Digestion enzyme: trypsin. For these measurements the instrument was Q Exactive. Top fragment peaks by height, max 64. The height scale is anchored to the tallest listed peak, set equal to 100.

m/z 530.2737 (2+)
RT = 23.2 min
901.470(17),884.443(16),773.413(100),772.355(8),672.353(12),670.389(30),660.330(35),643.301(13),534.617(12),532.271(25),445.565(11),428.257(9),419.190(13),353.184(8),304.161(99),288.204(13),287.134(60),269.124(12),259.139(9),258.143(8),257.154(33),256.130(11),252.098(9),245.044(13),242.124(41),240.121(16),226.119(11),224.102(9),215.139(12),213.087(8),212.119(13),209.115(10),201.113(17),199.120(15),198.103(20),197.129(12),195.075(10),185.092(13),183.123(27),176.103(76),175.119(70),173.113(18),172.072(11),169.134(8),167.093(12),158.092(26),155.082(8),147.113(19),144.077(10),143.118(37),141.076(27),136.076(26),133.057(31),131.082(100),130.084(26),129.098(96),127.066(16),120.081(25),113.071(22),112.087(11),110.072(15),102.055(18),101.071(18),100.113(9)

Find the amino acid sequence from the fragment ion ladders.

For precursor m/z 530.2737 and charge 2+: neutral mass 1058.533 Da.

y series, read from the C-terminus, beginning at water plus a proton (19.018):
y1 175.119: +156.101 = R
y2 304.161: +129.042 = E
y3 419.190: +115.029 = D
y4 532.271: +113.081 = L/I
y5 660.330: +128.059 = Q
y6 773.413: +113.083 = L/I
y7 901.470: +128.057 = Q
Step from the final y ion to the whole peptide (MH+): 158.07 = T with the terminal +57.02

The match is [+57.0215]-TQLQLDER (calculated mass 1058.536 Da). Note that the steps do not separate L from I.

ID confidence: 90%
Peak annotations: 131.082: a1 | 773.413: y6 | 304.161: y2 | 175.119: y1 | 287.134: b2 | 660.330: y5 | 158.092: y1-NH3 | 532.271: y4 | 102.055: immonium E | 101.071: immonium Q | 901.470: y7 | 884.443: y7-NH3 | 643.301: y5-NH3 | 419.190: y3 | 269.124: b2-H2O | 112.087: immonium R-NH3 | 259.139: a2